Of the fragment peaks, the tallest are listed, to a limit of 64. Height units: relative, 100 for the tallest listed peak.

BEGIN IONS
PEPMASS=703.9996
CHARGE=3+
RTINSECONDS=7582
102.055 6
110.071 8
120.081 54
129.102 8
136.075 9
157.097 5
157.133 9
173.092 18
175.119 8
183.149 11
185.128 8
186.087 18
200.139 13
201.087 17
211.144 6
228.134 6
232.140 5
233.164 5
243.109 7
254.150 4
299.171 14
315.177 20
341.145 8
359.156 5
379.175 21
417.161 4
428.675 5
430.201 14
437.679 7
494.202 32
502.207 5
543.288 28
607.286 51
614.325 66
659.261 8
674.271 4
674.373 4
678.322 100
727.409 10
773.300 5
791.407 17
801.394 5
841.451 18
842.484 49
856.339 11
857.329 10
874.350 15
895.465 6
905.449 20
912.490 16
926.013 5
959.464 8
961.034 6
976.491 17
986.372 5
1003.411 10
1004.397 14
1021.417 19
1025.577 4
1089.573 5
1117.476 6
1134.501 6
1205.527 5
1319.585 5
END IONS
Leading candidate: AEDTNQNTFIANIAIDM(+15.99)GR [0.99]
Formula: C87H140N26O33S
Calculated monoisotopic mass: 2108.9797 Da
Share of listed intensity explained: 81%
Bonds covered: 15 of 18
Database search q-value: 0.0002
Observed mass: 2108.977 Da
Stretches of unproven order: A1-E2, D3-T4, N5-Q6
Fragment assignments: E immonium = 102.055; F immonium = 120.081; internal IA-CO = 157.133; a2 = 173.092; y1 = 175.119; internal IA = 185.128; internal AN = 186.087; internal NI-CO = 200.139; b2 = 201.087; internal NI = 228.134; y2 = 232.140; internal NQ = 243.109; internal IAN = 299.171; y3-CH4SO = 315.177; y3 = 379.175; b4 = 417.161; y4-CH4SO = 430.201; y4 = 494.202; y5-CH4SO = 543.288; y5 = 607.286; y6-CH4SO = 614.325; b6 = 659.261; y6 = 678.322; y7-CH4SO = 727.409; b7 = 773.300; y7 = 791.407; y8-CH4SO = 841.451; b8-H2O = 856.339; b8-NH3 = 857.329; b8 = 874.350; y8 = 905.449; y9-CH4SO = 912.490; y9-NH3 = 959.464; y9 = 976.491; b9-H2O = 1003.411; b9-NH3 = 1004.397; b9 = 1021.417; y10-CH4SO = 1025.577; y10 = 1089.573; b10-NH3 = 1117.476; b10 = 1134.501; b12 = 1319.585

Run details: Origin (species): Aedes aegypti aegypti. Experimental condition: material: eggshell from mature ovarian follicles; extract: 6 M guanidine hydrochloride extraction, gel band; time: 4 days after blood meal. The sample was digested using trypsin. Mass spectrometer: Q Exactive Plus.